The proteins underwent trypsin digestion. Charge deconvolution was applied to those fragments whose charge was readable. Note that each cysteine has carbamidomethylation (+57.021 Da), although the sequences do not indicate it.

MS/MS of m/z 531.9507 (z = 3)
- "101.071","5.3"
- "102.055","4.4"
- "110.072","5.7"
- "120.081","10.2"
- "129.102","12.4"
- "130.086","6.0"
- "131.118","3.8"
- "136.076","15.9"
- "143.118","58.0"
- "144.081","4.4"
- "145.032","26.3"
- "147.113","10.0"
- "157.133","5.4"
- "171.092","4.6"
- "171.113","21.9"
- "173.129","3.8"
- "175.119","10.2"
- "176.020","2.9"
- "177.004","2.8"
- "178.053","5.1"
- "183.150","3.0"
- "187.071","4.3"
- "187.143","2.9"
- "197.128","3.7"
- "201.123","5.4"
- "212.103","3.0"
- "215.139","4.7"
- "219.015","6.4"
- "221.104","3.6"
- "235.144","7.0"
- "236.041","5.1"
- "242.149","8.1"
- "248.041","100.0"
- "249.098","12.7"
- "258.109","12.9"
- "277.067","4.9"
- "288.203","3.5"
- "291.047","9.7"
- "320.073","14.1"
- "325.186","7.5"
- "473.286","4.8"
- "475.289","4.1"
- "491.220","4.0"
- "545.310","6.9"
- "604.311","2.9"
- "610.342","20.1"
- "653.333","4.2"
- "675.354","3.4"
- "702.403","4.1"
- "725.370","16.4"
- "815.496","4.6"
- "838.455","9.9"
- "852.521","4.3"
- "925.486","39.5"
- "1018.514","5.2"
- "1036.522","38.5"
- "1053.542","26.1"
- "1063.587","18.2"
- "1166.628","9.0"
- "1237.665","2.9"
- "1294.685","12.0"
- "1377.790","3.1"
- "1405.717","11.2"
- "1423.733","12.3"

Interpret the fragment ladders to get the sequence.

The precursor sits at m/z 531.9507 with charge 3+, so the neutral mass is 1592.830 Da.

y ions in order from the C-terminus, measured from water plus a proton (19.018):
y1 175.119: +156.101 = R
y ion 473.286: +298.167 = a gap, left open
y ion 610.342: +137.056 = H
y ion 725.370: +115.028 = D
y ion 838.455: +113.085 = L/I
y ion 925.486: +87.031 = S
y ion 1053.542: +128.056 = Q
y ion 1166.628: +113.086 = L/I
y ion 1237.665: +71.037 = A
y ion 1294.685: +57.020 = G
y ion 1423.733: +129.048 = E
The gap from the last y ion to the whole peptide (MH+) is 170.10, which corresponds to a gap that fits A + V, or G + L/I (order open)

Combined: [170.10]EGALQSLDH[298.167]R. These steps give only the mass of each gap. L stands for leucine or isoleucine, which have the same mass.

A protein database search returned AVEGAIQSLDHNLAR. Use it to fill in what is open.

AV accounts for the 170.10 gap (calc. 170.106).
NLA accounts for the 298.167 gap (calc. 298.164).
The peptide's calculated mass is 1592.827 Da.

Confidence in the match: 99%
Labelled peaks: y1+ at 175.119, y4+ at 473.286, y5+ at 610.342, y6+ at 725.370, y7+ at 838.455, y8+ at 925.486, y9+ at 1053.542, y10+ at 1166.628, y11+ at 1237.665, y12+ at 1294.685, y13+ at 1423.733, b2+ at 171.113, y9-NH3+ at 1036.522, y13-H2O+ at 1405.717, a2+ at 143.118, int(SL-CO) at 173.129, int(EG) at 187.071, int(SL) at 201.123, int(IQ) at 242.149, int(EGA) at 258.109, imm. Q at 101.071, imm. E at 102.055, imm. H at 110.072